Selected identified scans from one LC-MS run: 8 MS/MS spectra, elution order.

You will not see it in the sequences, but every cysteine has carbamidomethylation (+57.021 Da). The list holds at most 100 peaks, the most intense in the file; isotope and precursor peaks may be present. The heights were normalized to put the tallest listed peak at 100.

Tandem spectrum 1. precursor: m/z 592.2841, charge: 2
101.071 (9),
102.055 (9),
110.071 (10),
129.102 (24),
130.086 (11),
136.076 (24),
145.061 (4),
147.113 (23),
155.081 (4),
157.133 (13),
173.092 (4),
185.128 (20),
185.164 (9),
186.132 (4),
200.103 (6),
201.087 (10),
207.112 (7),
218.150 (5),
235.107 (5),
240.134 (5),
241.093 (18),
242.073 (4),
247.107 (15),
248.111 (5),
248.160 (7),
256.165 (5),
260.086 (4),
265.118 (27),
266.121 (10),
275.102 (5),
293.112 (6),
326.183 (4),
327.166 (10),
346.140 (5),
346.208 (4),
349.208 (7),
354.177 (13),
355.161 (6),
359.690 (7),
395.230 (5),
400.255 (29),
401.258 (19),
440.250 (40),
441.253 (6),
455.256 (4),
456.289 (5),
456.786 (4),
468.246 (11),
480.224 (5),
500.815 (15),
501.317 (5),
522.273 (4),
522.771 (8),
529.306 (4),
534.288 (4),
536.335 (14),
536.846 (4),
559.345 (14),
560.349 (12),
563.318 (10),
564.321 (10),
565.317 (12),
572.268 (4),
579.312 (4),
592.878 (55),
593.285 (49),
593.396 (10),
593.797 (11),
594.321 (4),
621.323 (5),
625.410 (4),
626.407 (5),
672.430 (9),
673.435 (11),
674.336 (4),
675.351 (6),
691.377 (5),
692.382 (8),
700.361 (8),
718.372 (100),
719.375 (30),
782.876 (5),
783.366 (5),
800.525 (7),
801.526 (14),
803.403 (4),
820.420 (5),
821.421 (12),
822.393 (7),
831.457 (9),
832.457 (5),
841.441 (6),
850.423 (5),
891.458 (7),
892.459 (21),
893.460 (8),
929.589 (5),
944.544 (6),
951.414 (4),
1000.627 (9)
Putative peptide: EYAEQYPGVK
Est. probability: 99%
Monoisotopic mass: 1182.5557 Da
Peak assignments: 101.071: imm(Q); 102.055: a1; 129.102: y1-H2O; 130.086: y1-NH3; 136.076: imm(Y); 147.113: y1; 265.118: a2; 266.121: a2 13C; 275.102: b2-H2O; 293.112: b2; 346.140: b3-H2O; 400.255: y4; 563.318: y5; 691.377: y6; 820.420: y7; 891.458: y8
Probably co-isolated: LAAQKLPITTK [z=2] - 185.128: b2; 248.160: y2; 256.165: b3; 349.208: y3; 559.345: y5; 672.430: y6; 800.525: y7

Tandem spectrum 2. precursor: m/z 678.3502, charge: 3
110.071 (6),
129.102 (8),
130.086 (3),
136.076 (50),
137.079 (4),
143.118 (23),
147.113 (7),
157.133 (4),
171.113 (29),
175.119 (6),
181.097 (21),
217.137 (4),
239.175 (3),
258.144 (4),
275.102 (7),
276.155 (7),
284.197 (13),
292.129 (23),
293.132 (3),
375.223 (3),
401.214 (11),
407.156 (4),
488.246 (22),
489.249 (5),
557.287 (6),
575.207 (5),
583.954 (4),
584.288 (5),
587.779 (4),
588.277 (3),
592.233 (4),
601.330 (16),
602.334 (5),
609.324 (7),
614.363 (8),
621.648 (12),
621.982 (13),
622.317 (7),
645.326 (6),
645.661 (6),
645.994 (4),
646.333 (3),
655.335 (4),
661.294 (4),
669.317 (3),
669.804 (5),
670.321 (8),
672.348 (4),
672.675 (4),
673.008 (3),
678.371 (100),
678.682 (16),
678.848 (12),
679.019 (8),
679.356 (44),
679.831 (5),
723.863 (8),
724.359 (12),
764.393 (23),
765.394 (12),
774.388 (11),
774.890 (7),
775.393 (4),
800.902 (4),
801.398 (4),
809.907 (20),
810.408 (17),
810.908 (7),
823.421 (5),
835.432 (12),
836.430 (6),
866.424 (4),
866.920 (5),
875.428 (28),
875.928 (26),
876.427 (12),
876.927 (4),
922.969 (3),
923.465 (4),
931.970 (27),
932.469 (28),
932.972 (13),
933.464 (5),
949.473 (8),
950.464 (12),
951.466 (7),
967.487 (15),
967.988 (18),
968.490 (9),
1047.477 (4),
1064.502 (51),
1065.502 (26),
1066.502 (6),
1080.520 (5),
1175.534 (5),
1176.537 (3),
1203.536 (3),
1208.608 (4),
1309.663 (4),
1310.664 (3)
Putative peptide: VALMATHTKEQVDYAVEK
Est. probability: 99%
Monoisotopic mass: 2032.0299 Da
Peak assignments: 110.071: imm(H); 129.102: y1-H2O; 130.086: y1-NH3; 136.076: imm(Y); 137.079: imm(Y) 13C; 143.118: a2; 147.113: y1; 171.113: b2; 258.144: y2-H2O; 276.155: y2; 284.197: b3; 375.223: y3; 583.954: y15^3+; 584.288: y15^3+ 13C; 609.324: y5; 621.648: y16^3+; 621.982: y16^3+ 13C; 622.317: y16^3+ 13C2; 645.326: y17^3+; 645.661: y17^3+ 13C; 645.994: y17^3+ 13C2; 646.333: y17^3+ 13C3; 655.335: y11^2+; 672.348: p-H2O^3+; 723.863: y12^2+; 724.359: y12^2+ 13C; 774.388: y13^2+; 774.890: y13^2+ 13C; 775.393: y13^2+ 13C2; 800.902: y14-H2O^2+; 801.398: y14-NH3^2+; 809.907: y14^2+; 810.408: y14^2+ 13C; 810.908: y14^2+ 13C2; 823.421: y7; 866.424: y15-H2O^2+; 866.920: y15-NH3^2+; 875.428: y15^2+; 875.928: y15^2+ 13C; 876.427: y15^2+ 13C2; 876.927: y15^2+ 13C3; 922.969: y16-H2O^2+; 923.465: y16-H2O^2+ 13C; 931.970: y16^2+; 932.469: y16^2+ 13C; 932.972: y16^2+ 13C2; 967.487: y17^2+; 967.988: y17^2+ 13C; 968.490: y17^2+ 13C2; 1080.520: y9; 1208.608: y10; 1309.663: y11; 1310.664: y11 13C

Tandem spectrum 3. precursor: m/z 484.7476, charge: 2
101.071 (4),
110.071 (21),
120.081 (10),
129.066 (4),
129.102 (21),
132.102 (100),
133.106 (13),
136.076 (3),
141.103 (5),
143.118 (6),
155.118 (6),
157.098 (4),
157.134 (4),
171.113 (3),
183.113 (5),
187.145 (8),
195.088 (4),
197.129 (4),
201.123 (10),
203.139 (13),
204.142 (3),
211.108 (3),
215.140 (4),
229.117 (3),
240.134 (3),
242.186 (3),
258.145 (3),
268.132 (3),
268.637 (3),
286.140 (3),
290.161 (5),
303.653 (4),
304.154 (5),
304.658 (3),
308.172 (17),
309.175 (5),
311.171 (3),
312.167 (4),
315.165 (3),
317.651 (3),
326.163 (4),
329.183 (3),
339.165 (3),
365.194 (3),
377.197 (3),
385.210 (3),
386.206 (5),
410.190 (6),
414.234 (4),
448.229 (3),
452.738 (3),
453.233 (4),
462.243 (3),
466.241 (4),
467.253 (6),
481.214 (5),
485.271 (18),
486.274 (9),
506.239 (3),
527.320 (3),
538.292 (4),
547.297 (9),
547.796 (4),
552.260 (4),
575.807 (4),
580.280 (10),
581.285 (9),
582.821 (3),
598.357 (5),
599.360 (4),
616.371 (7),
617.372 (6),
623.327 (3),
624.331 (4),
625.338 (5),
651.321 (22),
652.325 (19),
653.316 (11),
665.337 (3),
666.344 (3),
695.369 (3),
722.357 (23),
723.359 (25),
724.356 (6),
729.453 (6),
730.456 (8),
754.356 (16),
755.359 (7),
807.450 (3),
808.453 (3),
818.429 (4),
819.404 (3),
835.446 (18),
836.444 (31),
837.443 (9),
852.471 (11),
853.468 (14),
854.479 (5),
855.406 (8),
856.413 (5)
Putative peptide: ITTFEAMR
Est. probability: 90%
Monoisotopic mass: 967.4797 Da
Peak assignments: 120.081: imm(F); 187.145: a2; 197.129: b2-H2O; 215.140: b2; 377.197: y3; 506.239: y4; 653.316: y5; 754.356: y6; 755.359: y6 13C; 855.406: y7; 856.413: y7 13C
Probably co-isolated: AVHGTNAALKEVGAL [z=3] - 132.102: y1; 171.113: b2; 203.139: y2; 308.172: b3; 365.194: b4; 466.241: b5; 616.371: y6; 651.321: b7; 722.357: b8; 729.453: y7; 835.446: b9

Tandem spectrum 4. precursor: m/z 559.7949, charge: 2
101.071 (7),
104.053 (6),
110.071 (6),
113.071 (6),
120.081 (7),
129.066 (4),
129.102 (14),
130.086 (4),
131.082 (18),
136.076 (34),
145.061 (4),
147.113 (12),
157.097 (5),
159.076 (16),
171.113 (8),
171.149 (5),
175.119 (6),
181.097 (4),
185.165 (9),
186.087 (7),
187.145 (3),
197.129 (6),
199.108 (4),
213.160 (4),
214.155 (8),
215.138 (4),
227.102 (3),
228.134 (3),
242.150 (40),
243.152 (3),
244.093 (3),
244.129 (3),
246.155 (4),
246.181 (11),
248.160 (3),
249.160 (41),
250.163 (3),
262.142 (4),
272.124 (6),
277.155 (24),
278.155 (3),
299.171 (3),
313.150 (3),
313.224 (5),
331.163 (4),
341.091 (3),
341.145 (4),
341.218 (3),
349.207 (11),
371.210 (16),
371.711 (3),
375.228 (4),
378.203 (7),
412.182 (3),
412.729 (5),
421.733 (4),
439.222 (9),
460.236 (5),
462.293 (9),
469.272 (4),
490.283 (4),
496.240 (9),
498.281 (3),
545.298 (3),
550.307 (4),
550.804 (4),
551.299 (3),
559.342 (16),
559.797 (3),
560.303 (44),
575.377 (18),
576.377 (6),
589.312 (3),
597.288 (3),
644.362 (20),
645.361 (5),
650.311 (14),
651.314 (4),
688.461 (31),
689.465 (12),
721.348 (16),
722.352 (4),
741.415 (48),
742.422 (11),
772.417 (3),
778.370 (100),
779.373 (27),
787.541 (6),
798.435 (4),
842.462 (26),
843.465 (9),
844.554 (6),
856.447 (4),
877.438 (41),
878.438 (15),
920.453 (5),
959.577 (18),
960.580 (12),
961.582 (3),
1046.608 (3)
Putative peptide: AGIVGACMLAR
Est. probability: 99%
Monoisotopic mass: 1117.5736 Da
Peak assignments: 101.071: a2; 104.053: imm(M); 129.066: b2; 175.119: y1; 214.155: a3; 228.134: VGA internal; 242.150: b3; 243.152: b3 13C; 246.155: y2; 313.224: a4; 341.218: b4; 439.222: y8^2+; 469.272: b6; 490.283: y4; 559.797: p^2+; 650.311: y5; 651.314: y5 13C; 721.348: y6; 722.352: y6 13C; 778.370: y7; 779.373: y7 13C; 877.438: y8; 878.438: y8 13C
Probably co-isolated: YLTPPSVDVK [z=2] - 147.113: y1; 246.181: y2; 277.155: b2; 378.203: b3; 644.362: y6; 741.415: y7; 842.462: y8

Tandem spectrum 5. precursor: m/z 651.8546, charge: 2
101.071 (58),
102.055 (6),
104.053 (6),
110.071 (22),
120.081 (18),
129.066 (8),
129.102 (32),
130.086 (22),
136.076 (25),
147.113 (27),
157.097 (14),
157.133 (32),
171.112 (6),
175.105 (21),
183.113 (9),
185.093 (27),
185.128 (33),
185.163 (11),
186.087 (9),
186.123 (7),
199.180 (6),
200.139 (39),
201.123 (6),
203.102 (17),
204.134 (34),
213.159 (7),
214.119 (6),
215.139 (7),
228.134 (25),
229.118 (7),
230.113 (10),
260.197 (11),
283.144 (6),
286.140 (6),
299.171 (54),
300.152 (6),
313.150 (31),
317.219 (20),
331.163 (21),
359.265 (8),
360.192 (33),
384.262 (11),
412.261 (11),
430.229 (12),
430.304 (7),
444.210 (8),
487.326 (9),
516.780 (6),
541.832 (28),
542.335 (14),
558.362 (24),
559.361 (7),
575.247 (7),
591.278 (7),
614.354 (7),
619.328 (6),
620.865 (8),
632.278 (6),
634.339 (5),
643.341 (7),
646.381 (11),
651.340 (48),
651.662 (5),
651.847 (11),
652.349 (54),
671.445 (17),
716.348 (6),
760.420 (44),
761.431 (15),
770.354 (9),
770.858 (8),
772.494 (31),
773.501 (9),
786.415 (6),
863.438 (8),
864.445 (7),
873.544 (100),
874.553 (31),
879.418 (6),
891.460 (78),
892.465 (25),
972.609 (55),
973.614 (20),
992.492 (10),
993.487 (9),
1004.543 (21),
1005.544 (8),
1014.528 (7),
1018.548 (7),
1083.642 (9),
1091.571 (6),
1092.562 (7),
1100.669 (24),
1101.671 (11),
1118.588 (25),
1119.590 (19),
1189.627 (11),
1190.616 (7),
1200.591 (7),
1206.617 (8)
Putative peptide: LANLMNSEIIGK
Est. probability: 90%
Monoisotopic mass: 1301.7013 Da
Peak assignments: 102.055: imm(E); 104.053: imm(M); 129.102: y1-H2O; 130.086: y1-NH3; 147.113: y1; 157.133: a2; 185.128: b2; 186.123: y2-H2O; 204.134: y2; 299.171: b3; 317.219: y3; 430.304: y4; 444.210: NSEI internal; 643.341: p-NH3^2+; 646.381: y6; 760.420: y7; 891.460: y8; 892.465: y8 13C; 1004.543: y9; 1005.544: y9 13C; 1118.588: y10; 1119.590: y10 13C; 1189.627: y11
Probably co-isolated: TTQVTTLAQVLK [z=2] - 203.102: b2; 260.197: y2; 331.163: b3; 359.265: y3; 430.229: b4; 487.326: y4; 558.362: y5; 671.445: y6; 772.494: y7; 873.544: y8; 972.609: y9; 1100.669: y10

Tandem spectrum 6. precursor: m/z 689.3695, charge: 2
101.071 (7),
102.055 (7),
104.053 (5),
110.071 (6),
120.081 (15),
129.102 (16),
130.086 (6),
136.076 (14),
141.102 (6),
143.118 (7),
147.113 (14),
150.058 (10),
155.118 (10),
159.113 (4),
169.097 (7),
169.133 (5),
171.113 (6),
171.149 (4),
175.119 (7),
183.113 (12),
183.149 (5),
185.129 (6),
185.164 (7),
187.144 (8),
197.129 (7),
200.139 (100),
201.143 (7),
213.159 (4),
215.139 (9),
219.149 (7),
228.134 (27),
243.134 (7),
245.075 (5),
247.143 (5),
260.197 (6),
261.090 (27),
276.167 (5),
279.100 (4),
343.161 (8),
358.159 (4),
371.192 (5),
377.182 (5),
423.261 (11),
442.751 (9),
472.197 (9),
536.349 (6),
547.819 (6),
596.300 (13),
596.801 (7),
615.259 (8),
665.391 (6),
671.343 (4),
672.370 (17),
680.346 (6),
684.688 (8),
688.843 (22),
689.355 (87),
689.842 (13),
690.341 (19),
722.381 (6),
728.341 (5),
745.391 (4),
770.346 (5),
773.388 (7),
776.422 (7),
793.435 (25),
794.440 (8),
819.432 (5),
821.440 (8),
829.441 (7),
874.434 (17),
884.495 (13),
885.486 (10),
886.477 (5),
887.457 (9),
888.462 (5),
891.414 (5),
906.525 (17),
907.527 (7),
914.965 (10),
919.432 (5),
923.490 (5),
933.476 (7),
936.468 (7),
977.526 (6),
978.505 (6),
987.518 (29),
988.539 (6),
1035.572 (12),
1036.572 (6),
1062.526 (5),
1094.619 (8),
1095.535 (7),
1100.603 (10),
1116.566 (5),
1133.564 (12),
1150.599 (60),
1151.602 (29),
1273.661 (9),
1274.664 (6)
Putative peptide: NIDEIQEIYLK
Est. probability: 99%
Monoisotopic mass: 1376.7187 Da
Peak assignments: 101.071: imm(Q); 102.055: imm(E); 129.102: y1-H2O; 130.086: y1-NH3; 136.076: imm(Y); 147.113: y1; 200.139: a2; 201.143: a2 13C; 228.134: b2; 260.197: y2; 343.161: b3; 358.159: IDE internal; 371.192: EIQ internal; 423.261: y3; 472.197: b4; 536.349: y4; 665.391: y5; 776.422: y6-NH3; 793.435: y6; 794.440: y6 13C; 906.525: y7; 907.527: y7 13C; 1035.572: y8; 1036.572: y8 13C; 1133.564: y9-NH3; 1150.599: y9; 1151.602: y9 13C
Probably co-isolated: VFAENFPIADTR [z=2] - 175.119: y1; 247.143: b2; 276.167: y2; 672.370: y6; 819.432: y7; 933.476: y8; 1062.526: y9

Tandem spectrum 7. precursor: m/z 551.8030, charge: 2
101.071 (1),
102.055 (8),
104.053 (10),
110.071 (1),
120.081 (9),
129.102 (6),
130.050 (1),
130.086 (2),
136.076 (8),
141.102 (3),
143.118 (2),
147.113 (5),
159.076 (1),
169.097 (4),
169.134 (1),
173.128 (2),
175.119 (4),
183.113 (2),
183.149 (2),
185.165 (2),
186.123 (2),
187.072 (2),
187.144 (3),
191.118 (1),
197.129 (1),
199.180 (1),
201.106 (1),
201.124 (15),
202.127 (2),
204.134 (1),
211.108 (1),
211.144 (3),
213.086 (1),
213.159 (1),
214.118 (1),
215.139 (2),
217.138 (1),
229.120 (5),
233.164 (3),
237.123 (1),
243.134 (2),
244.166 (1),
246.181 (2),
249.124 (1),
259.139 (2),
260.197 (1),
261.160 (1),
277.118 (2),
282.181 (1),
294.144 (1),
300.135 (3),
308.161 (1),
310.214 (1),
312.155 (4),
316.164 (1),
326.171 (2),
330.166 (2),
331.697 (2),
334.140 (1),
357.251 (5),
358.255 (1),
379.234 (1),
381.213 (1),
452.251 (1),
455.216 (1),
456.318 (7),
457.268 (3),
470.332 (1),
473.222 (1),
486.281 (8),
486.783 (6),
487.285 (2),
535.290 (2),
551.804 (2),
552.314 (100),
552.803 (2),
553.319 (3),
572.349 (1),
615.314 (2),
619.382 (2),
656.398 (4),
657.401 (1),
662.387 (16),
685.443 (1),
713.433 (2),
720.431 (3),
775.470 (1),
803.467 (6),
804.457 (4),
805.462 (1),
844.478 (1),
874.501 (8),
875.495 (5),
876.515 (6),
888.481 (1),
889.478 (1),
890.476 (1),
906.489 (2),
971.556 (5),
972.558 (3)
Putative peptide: MPAFGELPLK
Est. probability: 99%
Monoisotopic mass: 1101.5893 Da
Peak assignments: 102.055: imm(E); 104.053: imm(M); 120.081: imm(F); 129.102: y1-H2O; 130.086: y1-NH3; 147.113: y1; 201.106: a2; 260.197: y2; 300.135: b3; 316.164: PAF internal; 334.140: FGE internal; 357.251: y3; 358.255: y3 13C; 470.332: y4; 486.281: y9^2+; 486.783: y9^2+ 13C; 487.285: y9^2+ 13C2; 551.804: p^2+; 615.314: PAFGEL internal; 656.398: y6; 657.401: y6 13C; 803.467: y7; 874.501: y8; 971.556: y9; 972.558: y9 13C
Probably co-isolated: ETIEFEGETYPLVK [z=3] - 246.181: y2; 456.318: y4; 473.222: b4; 619.382: y5; 720.431: y6; 906.489: y8

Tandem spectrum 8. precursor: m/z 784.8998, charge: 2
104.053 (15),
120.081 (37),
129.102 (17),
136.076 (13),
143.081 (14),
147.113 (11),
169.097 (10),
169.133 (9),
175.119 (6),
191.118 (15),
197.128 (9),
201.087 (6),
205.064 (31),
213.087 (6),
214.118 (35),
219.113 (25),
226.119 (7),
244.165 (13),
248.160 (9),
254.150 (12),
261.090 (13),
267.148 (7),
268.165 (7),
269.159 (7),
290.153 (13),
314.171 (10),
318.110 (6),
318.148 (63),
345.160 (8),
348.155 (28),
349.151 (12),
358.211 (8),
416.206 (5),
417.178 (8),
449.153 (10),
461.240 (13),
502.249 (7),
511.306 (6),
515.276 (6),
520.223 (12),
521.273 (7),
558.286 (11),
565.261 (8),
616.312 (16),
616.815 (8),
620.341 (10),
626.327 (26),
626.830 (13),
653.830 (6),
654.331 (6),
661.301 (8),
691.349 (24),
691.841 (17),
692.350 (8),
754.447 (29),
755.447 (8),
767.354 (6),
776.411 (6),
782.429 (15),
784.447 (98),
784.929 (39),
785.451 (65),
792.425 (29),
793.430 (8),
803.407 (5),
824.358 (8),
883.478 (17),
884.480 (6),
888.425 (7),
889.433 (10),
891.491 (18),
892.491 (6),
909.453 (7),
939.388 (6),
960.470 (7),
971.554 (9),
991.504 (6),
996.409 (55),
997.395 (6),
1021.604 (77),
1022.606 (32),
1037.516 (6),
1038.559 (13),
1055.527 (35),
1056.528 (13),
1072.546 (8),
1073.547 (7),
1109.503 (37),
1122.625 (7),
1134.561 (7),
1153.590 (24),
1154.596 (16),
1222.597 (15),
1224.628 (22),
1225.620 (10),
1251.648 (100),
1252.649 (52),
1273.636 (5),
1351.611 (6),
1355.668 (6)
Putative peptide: AAAMADFVTAVYNPK
Est. probability: 90%
Monoisotopic mass: 1567.7705 Da
Peak assignments: 104.053: imm(M); 120.081: imm(F); 129.102: y1-H2O; 136.076: imm(Y); 143.081: b2; 147.113: y1; 214.118: b3; 244.165: y2; 318.110: MAD internal; 345.160: b4; 358.211: y3; 521.273: y4; 620.341: y5; 792.425: y7; 793.430: y7 13C; 891.491: y8; 892.491: y8 13C; 1038.559: y9; 1153.590: y10; 1154.596: y10 13C; 1224.628: y11; 1355.668: y12

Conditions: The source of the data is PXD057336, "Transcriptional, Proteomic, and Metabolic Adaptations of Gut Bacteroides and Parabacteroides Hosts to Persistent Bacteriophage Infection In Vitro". Digestion protease: trypsin. Recorded with HCD fragmentation (instrument: Orbitrap Exploris 480).